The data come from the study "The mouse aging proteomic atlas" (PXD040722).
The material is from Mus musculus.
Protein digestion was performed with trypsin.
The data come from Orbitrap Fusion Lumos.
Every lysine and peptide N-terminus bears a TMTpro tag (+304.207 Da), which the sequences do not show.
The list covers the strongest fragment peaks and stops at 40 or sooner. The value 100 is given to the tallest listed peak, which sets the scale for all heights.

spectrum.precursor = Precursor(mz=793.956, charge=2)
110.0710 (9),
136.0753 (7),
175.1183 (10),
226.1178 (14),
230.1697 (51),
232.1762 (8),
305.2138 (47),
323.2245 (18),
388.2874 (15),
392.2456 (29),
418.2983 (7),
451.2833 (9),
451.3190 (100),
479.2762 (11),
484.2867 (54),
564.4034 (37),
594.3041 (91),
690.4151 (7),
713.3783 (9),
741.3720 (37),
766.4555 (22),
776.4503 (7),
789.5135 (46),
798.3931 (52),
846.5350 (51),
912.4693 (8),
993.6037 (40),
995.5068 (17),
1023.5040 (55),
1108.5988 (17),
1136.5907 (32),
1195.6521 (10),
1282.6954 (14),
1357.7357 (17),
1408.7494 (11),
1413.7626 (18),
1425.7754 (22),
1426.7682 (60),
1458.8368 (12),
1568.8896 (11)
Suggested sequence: SSDFGPQIK (high)
Calculated monoisotopic mass: 1585.8961 Da
Share of listed intensity explained: 64%
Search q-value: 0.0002
Organism: Mus musculus
Identified fragments: 226.1178 internal-PQ | 305.2138 whole tag | 392.2456 b1 | 451.2833 a2 | 451.3190 y1 | 479.2762 b2 | 564.4034 y2 | 594.3041 b3 | 713.3783 a4 | 741.3720 b4 | 789.5135 y4 | 798.3931 b5 | 846.5350 y5 | 993.6037 y6 | 995.5068 a7 | 1023.5040 b7 | 1108.5988 a8 | 1136.5907 b8 | 1195.6521 y8